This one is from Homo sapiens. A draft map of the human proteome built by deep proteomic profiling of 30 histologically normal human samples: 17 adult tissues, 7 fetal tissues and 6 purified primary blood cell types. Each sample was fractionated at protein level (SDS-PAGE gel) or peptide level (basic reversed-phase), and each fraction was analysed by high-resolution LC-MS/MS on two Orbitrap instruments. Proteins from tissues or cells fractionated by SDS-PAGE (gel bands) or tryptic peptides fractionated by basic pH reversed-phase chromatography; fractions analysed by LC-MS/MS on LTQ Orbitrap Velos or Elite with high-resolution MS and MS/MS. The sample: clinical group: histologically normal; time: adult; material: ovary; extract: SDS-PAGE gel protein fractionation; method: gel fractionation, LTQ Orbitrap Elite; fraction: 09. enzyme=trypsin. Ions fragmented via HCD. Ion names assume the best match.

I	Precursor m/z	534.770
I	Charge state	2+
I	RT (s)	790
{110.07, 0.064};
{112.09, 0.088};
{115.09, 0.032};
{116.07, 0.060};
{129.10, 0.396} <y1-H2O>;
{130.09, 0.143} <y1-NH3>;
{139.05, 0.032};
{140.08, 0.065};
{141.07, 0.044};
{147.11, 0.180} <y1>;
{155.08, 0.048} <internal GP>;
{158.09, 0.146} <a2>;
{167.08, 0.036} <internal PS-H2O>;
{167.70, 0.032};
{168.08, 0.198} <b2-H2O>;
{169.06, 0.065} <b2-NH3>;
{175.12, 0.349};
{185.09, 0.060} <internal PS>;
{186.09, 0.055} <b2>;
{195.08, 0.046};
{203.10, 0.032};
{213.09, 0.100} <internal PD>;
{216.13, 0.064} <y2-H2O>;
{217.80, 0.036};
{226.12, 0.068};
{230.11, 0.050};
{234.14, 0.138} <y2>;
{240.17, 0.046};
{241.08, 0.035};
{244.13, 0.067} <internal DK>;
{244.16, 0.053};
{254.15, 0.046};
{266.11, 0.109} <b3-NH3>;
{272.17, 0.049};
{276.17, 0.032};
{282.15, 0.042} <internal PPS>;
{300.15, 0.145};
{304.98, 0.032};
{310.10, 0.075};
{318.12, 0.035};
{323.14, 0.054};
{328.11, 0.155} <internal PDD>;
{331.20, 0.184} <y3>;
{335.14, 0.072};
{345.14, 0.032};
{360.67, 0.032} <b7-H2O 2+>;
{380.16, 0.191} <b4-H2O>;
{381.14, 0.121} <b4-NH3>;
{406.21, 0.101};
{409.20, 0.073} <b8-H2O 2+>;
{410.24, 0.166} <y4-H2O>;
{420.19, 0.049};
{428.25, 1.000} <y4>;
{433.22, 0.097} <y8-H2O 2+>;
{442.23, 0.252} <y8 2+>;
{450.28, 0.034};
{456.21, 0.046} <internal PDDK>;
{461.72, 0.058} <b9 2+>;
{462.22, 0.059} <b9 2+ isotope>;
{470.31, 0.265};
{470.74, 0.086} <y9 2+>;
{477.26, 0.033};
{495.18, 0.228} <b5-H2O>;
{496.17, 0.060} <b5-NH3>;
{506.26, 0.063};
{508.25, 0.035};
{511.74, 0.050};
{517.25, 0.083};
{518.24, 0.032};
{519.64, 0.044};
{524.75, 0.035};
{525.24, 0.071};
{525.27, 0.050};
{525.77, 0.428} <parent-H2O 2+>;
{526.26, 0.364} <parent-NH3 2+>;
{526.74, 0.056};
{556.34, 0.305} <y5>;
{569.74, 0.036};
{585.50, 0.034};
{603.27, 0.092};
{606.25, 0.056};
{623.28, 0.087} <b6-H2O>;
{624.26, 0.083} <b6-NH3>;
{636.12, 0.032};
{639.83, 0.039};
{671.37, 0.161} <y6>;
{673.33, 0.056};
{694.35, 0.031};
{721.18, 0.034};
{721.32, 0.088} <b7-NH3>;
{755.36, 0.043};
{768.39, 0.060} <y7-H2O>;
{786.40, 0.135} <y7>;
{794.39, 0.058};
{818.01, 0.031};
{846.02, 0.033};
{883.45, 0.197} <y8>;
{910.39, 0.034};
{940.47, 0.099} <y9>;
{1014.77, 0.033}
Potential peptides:
1) QGPDDKPPSK	99%
Molecular formula: C45H73N13O17
Calculated mass: 1067.5247 Da
Intensity explained: 67%
Bonds covered: 9 of 9
From protein: A-kinase anchor protein 3 (AKAP3, O75969)
Protein positions: 228-237
Taxon: Homo sapiens
Observed mass: 1067.525 Da
Order taken from the database: none